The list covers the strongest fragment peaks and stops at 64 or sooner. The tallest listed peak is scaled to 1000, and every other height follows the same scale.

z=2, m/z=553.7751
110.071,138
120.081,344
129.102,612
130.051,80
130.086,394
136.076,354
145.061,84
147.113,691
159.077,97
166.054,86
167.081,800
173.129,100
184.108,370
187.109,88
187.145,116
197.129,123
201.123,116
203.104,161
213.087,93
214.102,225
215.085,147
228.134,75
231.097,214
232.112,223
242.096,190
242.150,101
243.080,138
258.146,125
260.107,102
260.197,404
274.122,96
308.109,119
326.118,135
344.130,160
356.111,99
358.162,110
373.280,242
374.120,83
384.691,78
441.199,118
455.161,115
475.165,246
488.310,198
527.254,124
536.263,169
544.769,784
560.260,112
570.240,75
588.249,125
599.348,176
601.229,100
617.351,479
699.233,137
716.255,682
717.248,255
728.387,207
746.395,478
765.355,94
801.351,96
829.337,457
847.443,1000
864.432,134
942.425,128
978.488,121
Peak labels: 147.113 [y1]; 260.197 [y2]; 373.280 [y3]; 488.310 [y4]; 617.351 [y5]; 746.395 [y6]; 847.443 [y7]; 978.488 [y8]; 260.107 [b2]; 129.102 [y1-H2O]; 130.086 [y1-NH3]; 599.348 [y5-H2O]; 728.387 [y6-H2O]; 242.096 [b2-H2O]; 243.080 [b2-NH3]; 344.130 [b3-NH3]; 601.229 [b5-H2O]; 716.255 [b6-H2O]; 717.248 [b6-NH3]; 829.337 [b7-H2O]; 942.425 [b8-H2O]; 232.112 [a2]; 544.769 [p-H2O++]; 203.104 [internal-TE-CO]; 213.087 [internal-TE-H2O]; 231.097 [internal-TE]; 356.111 [internal-EED-H2O]; 358.162 [internal-EDI]; 374.120 [internal-EED]; 475.165 [internal-TEED]
Leading candidate: QMTEEDILK
Confidence: 99%
Mods: none | Mass error: +2.8 ppm | Bond coverage: 8 of 8 | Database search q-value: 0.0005 | Source protein: Uncharacterized protein ces2b (ces2b, A0A8M9PZ17) | Precursor neutral mass: 1105.536 Da | Specificity: one end was not made by the enzyme | Stretches of unproven order: none

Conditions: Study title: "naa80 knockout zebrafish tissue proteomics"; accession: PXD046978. The sample is from Danio rerio. Experimental condition: material: gut; genotype: wild type. Proteolytic enzyme: trypsin. The mass spectrometer used was Orbitrap Exploris 480, with HCD as the fragmentation method.